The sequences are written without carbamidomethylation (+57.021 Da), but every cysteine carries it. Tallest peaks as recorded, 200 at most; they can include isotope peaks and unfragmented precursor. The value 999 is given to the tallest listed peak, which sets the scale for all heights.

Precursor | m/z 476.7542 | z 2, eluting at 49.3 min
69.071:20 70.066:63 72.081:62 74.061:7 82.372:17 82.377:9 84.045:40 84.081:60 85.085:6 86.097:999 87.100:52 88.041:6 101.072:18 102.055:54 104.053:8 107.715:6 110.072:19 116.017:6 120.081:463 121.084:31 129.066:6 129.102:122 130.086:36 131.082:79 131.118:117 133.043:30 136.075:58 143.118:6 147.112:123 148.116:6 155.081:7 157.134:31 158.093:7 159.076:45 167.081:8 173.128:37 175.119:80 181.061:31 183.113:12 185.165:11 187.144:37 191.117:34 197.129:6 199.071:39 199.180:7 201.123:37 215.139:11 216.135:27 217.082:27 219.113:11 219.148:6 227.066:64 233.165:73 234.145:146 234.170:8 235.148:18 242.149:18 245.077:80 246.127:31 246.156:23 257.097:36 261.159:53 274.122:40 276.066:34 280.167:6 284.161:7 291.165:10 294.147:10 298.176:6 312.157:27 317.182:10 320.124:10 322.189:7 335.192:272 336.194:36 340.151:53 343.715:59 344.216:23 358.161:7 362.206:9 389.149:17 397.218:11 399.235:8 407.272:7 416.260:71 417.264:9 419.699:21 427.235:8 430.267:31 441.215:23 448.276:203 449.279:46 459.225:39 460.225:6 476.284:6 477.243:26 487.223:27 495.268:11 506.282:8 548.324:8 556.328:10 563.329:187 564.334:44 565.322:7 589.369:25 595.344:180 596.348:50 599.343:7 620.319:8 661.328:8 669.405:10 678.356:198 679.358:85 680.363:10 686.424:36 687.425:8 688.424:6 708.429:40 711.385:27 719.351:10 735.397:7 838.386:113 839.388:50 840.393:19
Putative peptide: EDLFITSK (prob. 0.50); alternatively EDIFITSK (prob. 0.50)
Leucine and isoleucine cannot be told apart here.
Precursor neutral mass: 951.494 Da
Interpreted peaks for the first candidate: 147.112 y1, 234.145 y2, 335.192 y3, 448.276 y4, 595.344 y5, 298.176 y5 2+, 708.429 y6, 245.077 b2, 358.161 b3, 129.102 y1-H2O, 130.086 y1-NH3, 216.135 y2-H2O, 317.182 y3-H2O, 430.267 y4-H2O, 227.066 b2-H2O, 340.151 b3-H2O, 102.055 a1, 217.082 a2, 187.144 internal-IT-CO, 197.129 internal-IT-H2O, 215.139 internal-IT, 233.165 internal-LF-CO, 261.159 internal-LF, 362.206 internal-FIT, 74.061 imm. T, 84.045 imm. E-H2O, 84.081 imm. K-NH3, 86.097 imm. L/I, 88.041 imm. D, 120.081 imm. F, 85.085 imm. K-NH3 isotope, 87.100 imm. L/I isotope, 121.084 imm. F isotope, 148.116 y1 isotope, 234.170 internal-LF-CO isotope, 235.148 y2 isotope, 336.194 y3 isotope, 449.279 y4 isotope, 596.348 y5 isotope

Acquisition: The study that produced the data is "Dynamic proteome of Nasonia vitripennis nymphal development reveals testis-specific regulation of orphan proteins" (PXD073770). Organism of origin: Nasonia vitripennis. Cleavage enzyme: trypsin. Which instrument? Q Exactive HF.